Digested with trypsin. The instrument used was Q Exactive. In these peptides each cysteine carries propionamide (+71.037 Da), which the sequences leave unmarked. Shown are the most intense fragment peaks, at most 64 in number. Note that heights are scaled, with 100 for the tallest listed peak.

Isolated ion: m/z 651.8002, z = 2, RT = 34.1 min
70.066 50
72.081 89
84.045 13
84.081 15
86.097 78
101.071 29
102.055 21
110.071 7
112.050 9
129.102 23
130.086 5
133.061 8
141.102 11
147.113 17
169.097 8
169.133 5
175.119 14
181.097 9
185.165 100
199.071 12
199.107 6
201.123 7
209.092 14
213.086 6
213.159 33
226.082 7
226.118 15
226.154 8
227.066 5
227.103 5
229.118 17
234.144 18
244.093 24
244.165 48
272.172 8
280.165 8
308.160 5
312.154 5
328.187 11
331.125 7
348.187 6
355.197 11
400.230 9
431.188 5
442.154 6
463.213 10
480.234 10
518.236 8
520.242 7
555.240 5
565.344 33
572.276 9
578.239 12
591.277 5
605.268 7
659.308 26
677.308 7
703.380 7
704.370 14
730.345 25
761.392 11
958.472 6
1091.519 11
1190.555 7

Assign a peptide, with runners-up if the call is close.
ESENLASGDQPR - 99%

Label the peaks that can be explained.
70.066 imm. P; 84.045 imm. E-H2O; 86.097 imm. L/I; 101.071 imm. Q; 102.055 a1; 175.119 y1; 199.071 b2-H2O; 272.172 y2; 331.125 internal SEN; 400.230 y3; 442.154 b4-H2O; 555.240 b5-H2O; 572.276 y5; 659.308 y6; 730.345 y7

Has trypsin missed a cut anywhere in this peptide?
There are none.

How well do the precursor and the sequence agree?
The calculated m/z comes out at 651.7997, for an error of +0.8 ppm.